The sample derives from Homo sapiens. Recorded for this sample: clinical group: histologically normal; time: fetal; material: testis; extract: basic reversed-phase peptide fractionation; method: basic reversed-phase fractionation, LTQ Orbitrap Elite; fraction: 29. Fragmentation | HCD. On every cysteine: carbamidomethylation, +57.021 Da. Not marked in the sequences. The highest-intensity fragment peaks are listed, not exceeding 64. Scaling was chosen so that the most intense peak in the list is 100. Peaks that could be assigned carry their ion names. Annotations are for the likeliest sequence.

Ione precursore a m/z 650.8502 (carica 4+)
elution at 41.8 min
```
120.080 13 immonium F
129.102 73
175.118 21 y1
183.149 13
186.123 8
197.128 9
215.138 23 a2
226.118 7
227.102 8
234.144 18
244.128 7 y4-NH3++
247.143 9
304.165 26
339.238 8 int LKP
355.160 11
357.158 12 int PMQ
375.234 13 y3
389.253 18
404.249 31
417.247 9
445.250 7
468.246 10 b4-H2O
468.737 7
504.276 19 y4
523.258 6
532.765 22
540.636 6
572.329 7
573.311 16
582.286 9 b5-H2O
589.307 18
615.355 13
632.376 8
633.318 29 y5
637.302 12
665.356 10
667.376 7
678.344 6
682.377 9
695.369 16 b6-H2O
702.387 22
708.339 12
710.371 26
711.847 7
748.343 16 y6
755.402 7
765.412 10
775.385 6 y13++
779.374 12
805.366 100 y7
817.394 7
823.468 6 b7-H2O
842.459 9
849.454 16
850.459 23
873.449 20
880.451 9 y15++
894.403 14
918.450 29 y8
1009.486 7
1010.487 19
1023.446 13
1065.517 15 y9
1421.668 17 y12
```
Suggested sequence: ELDKNLKPIKPMQFLGDEETVR - 0.99
From protein: Phosphoglycerate mutase 1 (PGAM1, P18669); Residues: 219-240; Species: Homo sapiens